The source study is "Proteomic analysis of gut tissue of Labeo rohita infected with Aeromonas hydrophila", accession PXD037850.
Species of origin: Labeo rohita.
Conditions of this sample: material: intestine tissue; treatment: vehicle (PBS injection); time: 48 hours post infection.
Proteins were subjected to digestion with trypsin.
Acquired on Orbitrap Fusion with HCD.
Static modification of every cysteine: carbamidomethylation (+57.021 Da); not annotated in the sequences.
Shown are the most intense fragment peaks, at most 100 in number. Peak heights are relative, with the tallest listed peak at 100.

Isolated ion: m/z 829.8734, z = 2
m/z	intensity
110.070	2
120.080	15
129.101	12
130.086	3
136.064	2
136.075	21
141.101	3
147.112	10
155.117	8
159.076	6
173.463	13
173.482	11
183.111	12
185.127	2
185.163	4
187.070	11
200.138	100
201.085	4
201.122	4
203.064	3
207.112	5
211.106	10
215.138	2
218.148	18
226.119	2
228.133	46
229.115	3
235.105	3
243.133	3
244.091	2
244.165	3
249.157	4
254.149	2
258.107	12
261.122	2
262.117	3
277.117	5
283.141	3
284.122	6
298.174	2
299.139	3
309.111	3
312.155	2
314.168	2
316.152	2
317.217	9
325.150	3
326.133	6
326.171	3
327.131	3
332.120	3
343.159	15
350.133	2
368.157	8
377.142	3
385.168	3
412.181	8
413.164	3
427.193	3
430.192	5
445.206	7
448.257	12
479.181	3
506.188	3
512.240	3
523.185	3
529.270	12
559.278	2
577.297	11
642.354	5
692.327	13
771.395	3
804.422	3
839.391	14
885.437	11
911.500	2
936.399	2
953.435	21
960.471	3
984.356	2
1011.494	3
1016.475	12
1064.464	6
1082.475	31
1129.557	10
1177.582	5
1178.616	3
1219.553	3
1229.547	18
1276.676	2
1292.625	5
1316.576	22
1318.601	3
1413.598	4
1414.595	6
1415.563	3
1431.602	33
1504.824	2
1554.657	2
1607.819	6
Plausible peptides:
1. NLDSFENFDEMVAK - 0.99
Explained intensity: 63%
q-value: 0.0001
Labelled peaks: 147.112 -> y1+, 218.148 -> y2+, 317.217 -> y3+, 448.257 -> y4+, 577.297 -> y5+, 692.327 -> y6+, 839.391 -> y7+, 953.435 -> y8+, 1082.475 -> y9+, 1229.547 -> y10+, 1316.576 -> y11+, 1431.602 -> y12+, 228.133 -> b2+, 343.159 -> b3+, 430.192 -> b4+, 129.101 -> y1-H2O+, 130.086 -> y1-NH3+, 201.122 -> y2-NH3+, 1064.464 -> y9-H2O+, 1413.598 -> y12-H2O+, 211.106 -> b2-NH3+, 325.150 -> b3-H2O+, 326.133 -> b3-NH3+, 412.181 -> b4-H2O+, 413.164 -> b4-NH3+, 200.138 -> a2+, 203.064 -> int(DS), 207.112 -> int(SF-CO), 229.115 -> int(LD), 235.105 -> int(SF), 244.091 -> int(EN), 262.117 -> int(NF), 277.117 -> int(FE), 332.120 -> int(DSF-H2O), 350.133 -> int(DSF), 377.142 -> int(NFD), 506.188 -> int(ENFD), 523.185 -> int(FDEM), 120.080 -> imm(F), 1414.595 -> y12-H2O+ M+1